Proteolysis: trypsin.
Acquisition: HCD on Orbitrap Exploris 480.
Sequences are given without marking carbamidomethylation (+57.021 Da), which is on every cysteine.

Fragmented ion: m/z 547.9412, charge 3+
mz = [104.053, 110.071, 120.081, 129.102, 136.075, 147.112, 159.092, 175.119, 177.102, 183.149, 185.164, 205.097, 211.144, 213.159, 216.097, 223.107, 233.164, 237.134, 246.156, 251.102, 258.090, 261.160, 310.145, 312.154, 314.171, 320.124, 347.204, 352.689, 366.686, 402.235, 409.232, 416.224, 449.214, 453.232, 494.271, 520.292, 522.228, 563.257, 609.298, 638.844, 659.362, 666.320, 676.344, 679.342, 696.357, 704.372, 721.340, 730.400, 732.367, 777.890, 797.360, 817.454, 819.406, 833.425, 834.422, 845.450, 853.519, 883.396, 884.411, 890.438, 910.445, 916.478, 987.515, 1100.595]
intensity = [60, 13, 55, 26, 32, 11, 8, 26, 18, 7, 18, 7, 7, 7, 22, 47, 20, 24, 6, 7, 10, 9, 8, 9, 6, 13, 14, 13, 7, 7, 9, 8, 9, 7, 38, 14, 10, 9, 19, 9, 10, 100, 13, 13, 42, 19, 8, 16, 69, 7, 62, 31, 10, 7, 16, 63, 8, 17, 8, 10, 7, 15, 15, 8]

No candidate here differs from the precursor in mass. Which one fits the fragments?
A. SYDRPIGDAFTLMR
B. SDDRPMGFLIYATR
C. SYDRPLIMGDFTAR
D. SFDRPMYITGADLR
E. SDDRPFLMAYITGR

SYDRPLIMGDFTAR, choice C. b and y ions with a match: 11 for A, 3 for B, 17 for C, 2 for D and 2 for E.

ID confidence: very strong
Marked peaks: y6 = 666.320; b6 = 732.367; b7 = 845.450; y7 = 797.360; immonium M = 104.053; immonium F = 120.081; a2 = 223.107; y12++ = 696.357; y4 = 494.271; immonium Y = 136.075; a7 = 817.454; y1 = 175.119; a6 = 704.372; y5 = 609.298; y3 = 347.204; internal GDF = 320.124; b4 = 522.228; y11++ = 638.844; b5++ = 310.145; y13++ = 777.890; b6++ = 366.686; internal PL-CO = 183.149; y8 = 910.445; b2 = 251.102; internal PL = 211.144; y2 = 246.156
Probably co-isolated: NTAPCIAWAAYHIR (3+, m/z 548.61): b2 = 216.097; y5 = 659.362; y6 = 730.400; y7 = 916.478; y8 = 987.515; y9 = 1100.595